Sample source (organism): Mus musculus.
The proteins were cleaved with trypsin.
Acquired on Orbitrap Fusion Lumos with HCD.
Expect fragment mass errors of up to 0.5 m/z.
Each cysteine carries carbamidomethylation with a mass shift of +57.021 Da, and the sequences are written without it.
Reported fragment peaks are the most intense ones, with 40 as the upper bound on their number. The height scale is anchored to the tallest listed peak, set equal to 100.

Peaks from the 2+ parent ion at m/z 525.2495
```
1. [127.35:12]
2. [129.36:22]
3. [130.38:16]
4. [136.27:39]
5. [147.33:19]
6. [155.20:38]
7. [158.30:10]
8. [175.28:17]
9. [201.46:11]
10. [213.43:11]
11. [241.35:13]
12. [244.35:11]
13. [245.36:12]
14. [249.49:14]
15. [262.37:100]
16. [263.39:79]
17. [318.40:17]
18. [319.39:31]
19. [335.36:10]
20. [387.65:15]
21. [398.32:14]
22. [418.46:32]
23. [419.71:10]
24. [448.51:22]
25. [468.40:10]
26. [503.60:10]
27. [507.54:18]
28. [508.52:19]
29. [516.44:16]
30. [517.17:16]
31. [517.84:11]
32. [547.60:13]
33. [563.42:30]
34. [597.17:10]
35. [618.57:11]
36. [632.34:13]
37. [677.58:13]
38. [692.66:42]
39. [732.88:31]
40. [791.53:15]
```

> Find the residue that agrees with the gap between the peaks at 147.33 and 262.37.
The observed gap, 115.04, agrees with the residue mass of aspartate (D), 115.03.

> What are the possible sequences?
{"PGYNAEVGDK": "99%"}

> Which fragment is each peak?
147.33 y1
262.37 y2
319.39 y3
418.46 y4
547.60 y5
618.57 y6
448.51 y8^2
155.20 b2
318.40 b3
632.34 b6
129.36 y1-H2O
244.35 y2-H2O
245.36 y2-NH3
127.35 a2
516.44 precursor-H2O^2
136.27 imm. Y

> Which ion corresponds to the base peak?
The ion observed at m/z 262.37 is y2. It represents the last 2 residues (DK), charge 1+.

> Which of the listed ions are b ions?
b2, b3 and b6.